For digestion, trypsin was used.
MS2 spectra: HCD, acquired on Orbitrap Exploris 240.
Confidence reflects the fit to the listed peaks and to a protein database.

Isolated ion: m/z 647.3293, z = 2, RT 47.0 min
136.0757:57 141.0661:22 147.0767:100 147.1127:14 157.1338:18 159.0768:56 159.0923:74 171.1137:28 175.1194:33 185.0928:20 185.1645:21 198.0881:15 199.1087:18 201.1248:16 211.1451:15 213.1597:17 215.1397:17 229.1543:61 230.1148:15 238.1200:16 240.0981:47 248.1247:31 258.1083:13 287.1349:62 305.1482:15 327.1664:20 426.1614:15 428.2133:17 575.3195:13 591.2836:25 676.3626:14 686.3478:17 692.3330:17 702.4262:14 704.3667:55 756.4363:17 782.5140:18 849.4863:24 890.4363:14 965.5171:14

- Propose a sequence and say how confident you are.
  TPSAAYLWVGTGA - near certain, 99%

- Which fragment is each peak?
  Y immonium at 136.0757, internal SA-H2O at 141.0661, y2 at 147.0767, internal SA at 159.0768, W immonium at 159.0923, a2 at 171.1137, internal PS at 185.0928, b2 at 199.1087, y3-H2O at 230.1148, y3 at 248.1247, y4-H2O at 287.1349, y4 at 305.1482, internal PSAA at 327.1664, b5 at 428.2133, b6 at 591.2836, b7-H2O at 686.3478, b7 at 704.3667, b8 at 890.4363